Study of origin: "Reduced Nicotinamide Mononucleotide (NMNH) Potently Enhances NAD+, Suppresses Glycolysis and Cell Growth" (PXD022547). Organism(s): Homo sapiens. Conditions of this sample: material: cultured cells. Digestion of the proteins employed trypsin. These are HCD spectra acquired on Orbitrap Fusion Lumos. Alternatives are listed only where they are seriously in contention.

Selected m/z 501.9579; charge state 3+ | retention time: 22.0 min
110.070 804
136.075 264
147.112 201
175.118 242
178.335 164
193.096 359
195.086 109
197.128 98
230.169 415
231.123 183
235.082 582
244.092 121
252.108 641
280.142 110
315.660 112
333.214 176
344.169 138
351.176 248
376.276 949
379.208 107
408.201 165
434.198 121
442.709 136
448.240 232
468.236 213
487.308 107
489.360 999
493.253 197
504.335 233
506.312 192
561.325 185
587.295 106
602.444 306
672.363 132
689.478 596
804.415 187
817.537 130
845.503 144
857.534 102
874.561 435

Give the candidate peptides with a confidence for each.
NHVAAHGQSLLK[TMT6plex] [high, 99%]

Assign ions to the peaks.
mz,ion
376.276,y1+
489.360,y2+
602.444,y3+
689.478,y4+
817.537,y5+
874.561,y6+
506.312,y7++
252.108,b2+
351.176,b3+
493.253,b5+
315.660,b6++
344.169,b7++
408.201,b8++
857.534,y6-NH3+
235.082,b2-NH3+
442.709,b9-H2O++
195.086,internal-HG
280.142,internal-AAH
379.208,internal-HVAA
110.070,H immonium
230.169,tag ion

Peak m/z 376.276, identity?
The ion at m/z 376.276 is y1+, corresponding to the last residue (K), charge 1+.